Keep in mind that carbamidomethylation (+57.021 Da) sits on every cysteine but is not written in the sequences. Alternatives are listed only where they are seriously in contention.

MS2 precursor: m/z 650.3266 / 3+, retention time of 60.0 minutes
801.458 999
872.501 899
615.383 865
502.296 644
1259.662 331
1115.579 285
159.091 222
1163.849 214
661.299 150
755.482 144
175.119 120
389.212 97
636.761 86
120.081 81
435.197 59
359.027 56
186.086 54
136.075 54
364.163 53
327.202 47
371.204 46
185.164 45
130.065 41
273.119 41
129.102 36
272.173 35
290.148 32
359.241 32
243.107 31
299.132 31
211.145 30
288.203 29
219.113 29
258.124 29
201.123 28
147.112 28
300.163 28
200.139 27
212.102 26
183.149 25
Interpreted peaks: y6+ 801.458 | y7+ 872.501 | y5+ 615.383 | y4+ 502.296 | y11+ 1259.662 | y9+ 1115.579 | imm(W) 159.091 | y1+ 175.119 | y3+ 389.212 | imm(F) 120.081 | b2+ 186.086 | y3-H2O+ 371.204 | y2-NH3+ 273.119 | y2+ 290.148 | b3+ 243.107 | internal-WA 258.124
Best match: NAGATQFGSGWAWLLVDR
Confidence in the match: 99%
Not ruled out: none
Mods: none | Monoisotopic mass: 1947.9591 Da | Share of listed intensity explained: 78% | From protein: Superoxide dismutase (PPAR00522_LOCUS9957, A0A7S0YJF9) | Residues: 154-171 | Order taken from the database: N1-A2, A4-F7, G8-S9, G10-W11

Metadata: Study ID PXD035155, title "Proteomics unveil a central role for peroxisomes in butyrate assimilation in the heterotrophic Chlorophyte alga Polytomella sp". The specimen is from Polytomella sp. SAG 198.80. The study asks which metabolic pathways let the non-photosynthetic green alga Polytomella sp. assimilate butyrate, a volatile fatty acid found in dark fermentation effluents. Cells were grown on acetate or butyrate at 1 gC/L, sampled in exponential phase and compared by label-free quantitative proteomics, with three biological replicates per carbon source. Experimental condition: strain: SAG 198.80; material: cells; medium: HAP medium with acetate (1 gC/L); time: exponential growth phase. Digested with trypsin. Data acquired on Q Exactive HF.